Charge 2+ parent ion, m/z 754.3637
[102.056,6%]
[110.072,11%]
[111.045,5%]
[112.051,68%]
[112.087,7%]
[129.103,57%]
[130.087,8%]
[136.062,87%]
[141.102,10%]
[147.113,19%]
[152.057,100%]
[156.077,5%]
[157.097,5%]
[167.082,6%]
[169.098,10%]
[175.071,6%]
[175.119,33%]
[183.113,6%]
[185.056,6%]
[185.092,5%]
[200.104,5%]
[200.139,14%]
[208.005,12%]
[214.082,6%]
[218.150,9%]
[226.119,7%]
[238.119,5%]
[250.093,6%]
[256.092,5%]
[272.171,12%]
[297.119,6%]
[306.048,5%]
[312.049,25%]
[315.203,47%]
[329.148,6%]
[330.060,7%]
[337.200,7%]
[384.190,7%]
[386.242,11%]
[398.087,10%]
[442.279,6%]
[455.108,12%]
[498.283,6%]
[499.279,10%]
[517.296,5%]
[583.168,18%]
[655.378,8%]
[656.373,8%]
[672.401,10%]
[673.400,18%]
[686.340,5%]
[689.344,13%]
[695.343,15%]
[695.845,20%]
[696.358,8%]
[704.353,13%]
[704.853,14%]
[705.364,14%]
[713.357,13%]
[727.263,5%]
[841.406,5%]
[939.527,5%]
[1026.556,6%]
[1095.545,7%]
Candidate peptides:
#1 KAS[Phospho]DSPANSALAPAK - 0.70
#2 KASDS[Phospho]PANSALAPAK - 0.25
Localization is not certain.
Observed mass: 1506.713 Da
Ion assignments for the first candidate: 129.103 [y1-H2O+], 130.087 [y1-NH3+], 147.113 [y1+], 183.113 [b2-NH3+], 200.139 [b2+], 218.150 [y2+], 315.203 [y3+], 384.190 [b4-H3PO4+], 386.242 [y4+], 939.527 [y10+], 1026.556 [y11+], 1095.545 [b12-H3PO4+]

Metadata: Sample from Neurospora crassa. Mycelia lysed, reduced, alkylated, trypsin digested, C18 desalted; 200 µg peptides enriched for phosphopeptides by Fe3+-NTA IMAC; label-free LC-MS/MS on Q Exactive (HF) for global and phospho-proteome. Conditions of this sample: strain: FGSC 2489; genotype: wild type; medium: Vogel's salts, pre-grown on 2% sucrose; treatment: D-xylose; dose: 2 mM; time: 2 minute; extract: IMAC phosphopeptide enrichment. Peptides were generated by digestion with trypsin.